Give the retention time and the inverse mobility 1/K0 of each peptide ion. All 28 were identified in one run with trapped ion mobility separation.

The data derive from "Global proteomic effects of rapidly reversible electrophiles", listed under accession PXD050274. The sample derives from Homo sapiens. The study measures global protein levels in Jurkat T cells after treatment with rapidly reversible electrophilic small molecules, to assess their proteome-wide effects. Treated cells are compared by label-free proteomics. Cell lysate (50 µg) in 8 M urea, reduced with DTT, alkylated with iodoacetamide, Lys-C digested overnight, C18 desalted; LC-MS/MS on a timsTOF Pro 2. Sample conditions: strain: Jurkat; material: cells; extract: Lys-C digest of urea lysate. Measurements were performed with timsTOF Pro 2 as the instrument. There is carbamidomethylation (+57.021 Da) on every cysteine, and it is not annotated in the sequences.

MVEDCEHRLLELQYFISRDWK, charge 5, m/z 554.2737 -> 1/K0 0.844, RT 42.3 min
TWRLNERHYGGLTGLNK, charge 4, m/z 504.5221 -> 1/K0 0.833, RT 25.3 min
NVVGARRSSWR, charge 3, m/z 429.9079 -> 1/K0 0.725, RT 15.8 min
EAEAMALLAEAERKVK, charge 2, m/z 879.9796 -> 1/K0 1.187, RT 35.7 min
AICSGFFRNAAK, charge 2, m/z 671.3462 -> 1/K0 1.007, RT 26.0 min
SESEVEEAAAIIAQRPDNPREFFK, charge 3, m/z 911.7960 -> 1/K0 1.078, RT 38.6 min
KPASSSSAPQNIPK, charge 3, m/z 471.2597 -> 1/K0 0.805, RT 15.7 min
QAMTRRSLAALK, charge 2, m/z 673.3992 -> 1/K0 0.978, RT 22.3 min
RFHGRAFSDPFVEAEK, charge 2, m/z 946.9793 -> 1/K0 1.124, RT 25.1 min
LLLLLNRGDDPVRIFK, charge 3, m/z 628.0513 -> 1/K0 0.918, RT 39.1 min
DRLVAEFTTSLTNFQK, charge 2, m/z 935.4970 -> 1/K0 1.141, RT 39.8 min
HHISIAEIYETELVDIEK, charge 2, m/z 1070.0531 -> 1/K0 1.242, RT 40.1 min
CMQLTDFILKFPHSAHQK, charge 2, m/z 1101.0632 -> 1/K0 1.263, RT 37.1 min
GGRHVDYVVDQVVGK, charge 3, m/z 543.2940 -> 1/K0 0.825, RT 24.5 min
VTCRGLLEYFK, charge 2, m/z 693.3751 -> 1/K0 1.023, RT 34.0 min
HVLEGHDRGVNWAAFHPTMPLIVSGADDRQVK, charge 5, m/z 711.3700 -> 1/K0 1.015, RT 33.8 min
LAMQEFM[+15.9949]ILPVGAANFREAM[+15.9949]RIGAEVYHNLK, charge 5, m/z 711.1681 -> 1/K0 0.933, RT 46.2 min
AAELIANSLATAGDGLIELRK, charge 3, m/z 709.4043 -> 1/K0 1.003, RT 41.3 min
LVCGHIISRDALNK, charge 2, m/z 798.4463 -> 1/K0 1.088, RT 22.4 min
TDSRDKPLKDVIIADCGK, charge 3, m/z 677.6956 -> 1/K0 0.884, RT 23.5 min
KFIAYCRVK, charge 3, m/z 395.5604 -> 1/K0 0.728, RT 18.6 min
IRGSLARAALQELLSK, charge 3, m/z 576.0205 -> 1/K0 0.913, RT 35.9 min
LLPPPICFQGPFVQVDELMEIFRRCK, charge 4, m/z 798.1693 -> 1/K0 0.978, RT 54.8 min
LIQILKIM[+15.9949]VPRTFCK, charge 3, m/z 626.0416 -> 1/K0 0.862, RT 39.9 min
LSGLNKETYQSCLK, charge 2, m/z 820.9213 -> 1/K0 1.063, RT 23.6 min
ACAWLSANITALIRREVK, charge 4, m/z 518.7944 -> 1/K0 0.793, RT 41.7 min
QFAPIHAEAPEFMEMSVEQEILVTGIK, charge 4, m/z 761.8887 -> 1/K0 1.077, RT 47.7 min
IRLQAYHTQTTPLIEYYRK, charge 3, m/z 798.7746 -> 1/K0 1.025, RT 28.4 min